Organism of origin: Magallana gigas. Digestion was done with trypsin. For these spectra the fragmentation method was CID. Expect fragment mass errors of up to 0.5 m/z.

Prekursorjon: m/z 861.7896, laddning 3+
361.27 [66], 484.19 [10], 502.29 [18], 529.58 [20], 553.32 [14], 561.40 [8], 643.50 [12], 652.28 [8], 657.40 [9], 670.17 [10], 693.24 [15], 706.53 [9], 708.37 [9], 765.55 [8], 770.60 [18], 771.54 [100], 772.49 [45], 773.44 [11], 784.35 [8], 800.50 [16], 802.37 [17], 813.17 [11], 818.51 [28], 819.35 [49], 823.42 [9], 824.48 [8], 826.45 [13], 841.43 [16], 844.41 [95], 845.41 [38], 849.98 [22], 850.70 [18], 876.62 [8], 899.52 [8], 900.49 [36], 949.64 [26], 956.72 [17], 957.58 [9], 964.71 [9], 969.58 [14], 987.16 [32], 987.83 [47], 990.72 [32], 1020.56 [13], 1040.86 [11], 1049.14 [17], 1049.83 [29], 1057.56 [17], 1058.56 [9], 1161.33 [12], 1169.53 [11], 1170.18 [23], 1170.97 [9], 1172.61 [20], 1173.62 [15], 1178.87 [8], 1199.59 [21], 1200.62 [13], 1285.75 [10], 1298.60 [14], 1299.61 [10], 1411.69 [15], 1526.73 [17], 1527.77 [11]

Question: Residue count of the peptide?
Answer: Residues: 22.

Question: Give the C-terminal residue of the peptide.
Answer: R (arginine).

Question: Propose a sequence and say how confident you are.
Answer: ERLEELAQTEVLDTGKPIWEAR, probability 0.99

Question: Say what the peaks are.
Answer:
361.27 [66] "?", 484.19 [10] "?", 502.29 [18] "?", 529.58 [20] "y(9)++", 553.32 [14] "?", 561.40 [8] "y(4)", 643.50 [12] "y(11)++", 652.28 [8] "?", 657.40 [9] "b(5)", 670.17 [10] "?", 693.24 [15] "y(12)++", 706.53 [9] "b(12)++", 708.37 [9] "?", 765.55 [8] "?", 770.60 [18] "b(6)", 771.54 [100] "y(6)", 772.49 [45] "y(6) isotope", 773.44 [11] "?", 784.35 [8] "?", 800.50 [16] "?", 802.37 [17] "?", 813.17 [11] "?", 818.51 [28] "?", 819.35 [49] "?", 823.42 [9] "b(7)-H2O", 824.48 [8] "?", 826.45 [13] "?", 841.43 [16] "b(7)", 844.41 [95] "?", 845.41 [38] "?", 849.98 [22] "?", 850.70 [18] "?", 876.62 [8] "?", 899.52 [8] "y(7)", 900.49 [36] "?", 949.64 [26] "?", 956.72 [17] "y(8)", 957.58 [9] "y(8) isotope", 964.71 [9] "?", 969.58 [14] "b(8)", 987.16 [32] "?", 987.83 [47] "?", 990.72 [32] "?", 1020.56 [13] "?", 1040.86 [11] "?", 1049.14 [17] "?", 1049.83 [29] "?", 1057.56 [17] "y(9)", 1058.56 [9] "y(9) isotope", 1161.33 [12] "?", 1169.53 [11] "b(20)++", 1170.18 [23] "?", 1170.97 [9] "?", 1172.61 [20] "y(10)", 1173.62 [15] "y(10) isotope", 1178.87 [8] "?", 1199.59 [21] "b(10)", 1200.62 [13] "b(10) isotope", 1285.75 [10] "y(11)", 1298.60 [14] "b(11)", 1299.61 [10] "b(11) isotope", 1411.69 [15] "b(12)", 1526.73 [17] "b(13)", 1527.77 [11] "b(13) isotope"

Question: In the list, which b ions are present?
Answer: b5, b6, b7, b8, b10, b11, b12, b13 and b20.

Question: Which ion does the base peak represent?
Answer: m/z 771.54: y(6), the last 6 residues (PIWEAR), charge 1+.

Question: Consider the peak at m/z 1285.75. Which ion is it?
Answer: The ion y(11) gives the peak at m/z 1285.75; it corresponds to the last 11 residues (LDTGKPIWEAR), charge 1+.